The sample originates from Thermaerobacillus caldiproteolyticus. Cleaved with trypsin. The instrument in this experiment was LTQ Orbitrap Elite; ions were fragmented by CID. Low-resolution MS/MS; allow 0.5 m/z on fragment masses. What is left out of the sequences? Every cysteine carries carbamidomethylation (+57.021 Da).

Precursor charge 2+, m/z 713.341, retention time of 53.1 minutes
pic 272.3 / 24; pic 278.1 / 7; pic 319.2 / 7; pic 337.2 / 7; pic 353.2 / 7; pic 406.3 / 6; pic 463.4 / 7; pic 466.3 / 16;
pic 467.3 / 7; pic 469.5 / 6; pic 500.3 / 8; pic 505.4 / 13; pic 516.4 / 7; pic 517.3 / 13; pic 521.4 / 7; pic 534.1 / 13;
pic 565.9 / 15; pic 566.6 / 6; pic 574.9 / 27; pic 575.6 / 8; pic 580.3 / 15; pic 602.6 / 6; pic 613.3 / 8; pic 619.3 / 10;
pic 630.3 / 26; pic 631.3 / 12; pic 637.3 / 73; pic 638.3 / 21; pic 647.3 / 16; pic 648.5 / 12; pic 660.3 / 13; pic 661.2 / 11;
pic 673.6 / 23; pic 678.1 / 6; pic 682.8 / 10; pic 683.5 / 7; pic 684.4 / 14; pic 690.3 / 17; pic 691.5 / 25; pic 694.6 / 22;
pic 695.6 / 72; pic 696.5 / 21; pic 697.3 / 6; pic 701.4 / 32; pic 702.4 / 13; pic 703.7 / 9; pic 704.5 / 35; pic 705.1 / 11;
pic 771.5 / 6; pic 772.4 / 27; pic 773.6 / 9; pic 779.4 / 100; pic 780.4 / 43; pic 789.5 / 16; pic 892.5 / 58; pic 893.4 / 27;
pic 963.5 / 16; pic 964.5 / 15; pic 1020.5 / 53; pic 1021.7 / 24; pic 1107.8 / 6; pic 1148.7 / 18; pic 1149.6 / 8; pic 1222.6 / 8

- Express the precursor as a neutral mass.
  1424.667 Da, where the mass equals 2 times (m/z − 1.00728).

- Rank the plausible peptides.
  1. YNQGALAAGNFDGK [0.99]

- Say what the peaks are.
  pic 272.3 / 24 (unknown); pic 278.1 / 7 (b2); pic 319.2 / 7 (y3); pic 337.2 / 7 (unknown); pic 353.2 / 7 (unknown); pic 406.3 / 6 (b3); pic 463.4 / 7 (unknown); pic 466.3 / 16 (y4);
pic 467.3 / 7 (y4+i); pic 469.5 / 6 (unknown); pic 500.3 / 8 (unknown); pic 505.4 / 13 (unknown); pic 516.4 / 7 (b5-18); pic 517.3 / 13 (b5-17); pic 521.4 / 7 (unknown); pic 534.1 / 13 (unknown);
pic 565.9 / 15 (unknown); pic 566.6 / 6 (unknown); pic 574.9 / 27 (y12(2+)); pic 575.6 / 8 (unknown); pic 580.3 / 15 (y5); pic 602.6 / 6 (unknown); pic 613.3 / 8 (unknown); pic 619.3 / 10 (a6 or y6-18);
pic 630.3 / 26 (b6-17); pic 631.3 / 12 (b6-17+i); pic 637.3 / 73 (y6); pic 638.3 / 21 (y6+i); pic 647.3 / 16 (b6); pic 648.5 / 12 (unknown); pic 660.3 / 13 (unknown); pic 661.2 / 11 (unknown);
pic 673.6 / 23 (unknown); pic 678.1 / 6 (unknown); pic 682.8 / 10 (unknown); pic 683.5 / 7 (unknown); pic 684.4 / 14 (unknown); pic 690.3 / 17 (y7-18); pic 691.5 / 25 (unknown); pic 694.6 / 22 (unknown);
pic 695.6 / 72 (unknown); pic 696.5 / 21 (unknown); pic 697.3 / 6 (unknown); pic 701.4 / 32 (b7-17); pic 702.4 / 13 (b7-17+i); pic 703.7 / 9 (unknown); pic 704.5 / 35 (parent-18(2+)); pic 705.1 / 11 (unknown);
pic 771.5 / 6 (b8-18); pic 772.4 / 27 (b8-17); pic 773.6 / 9 (unknown); pic 779.4 / 100 (y8); pic 780.4 / 43 (y8+i); pic 789.5 / 16 (b8); pic 892.5 / 58 (y9); pic 893.4 / 27 (y9+i);
pic 963.5 / 16 (y10); pic 964.5 / 15 (unknown); pic 1020.5 / 53 (y11); pic 1021.7 / 24 (y11+i); pic 1107.8 / 6 (unknown); pic 1148.7 / 18 (y12); pic 1149.6 / 8 (y12+i); pic 1222.6 / 8 (b12)

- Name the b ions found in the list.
  b2, b3, b6, b8 and b12.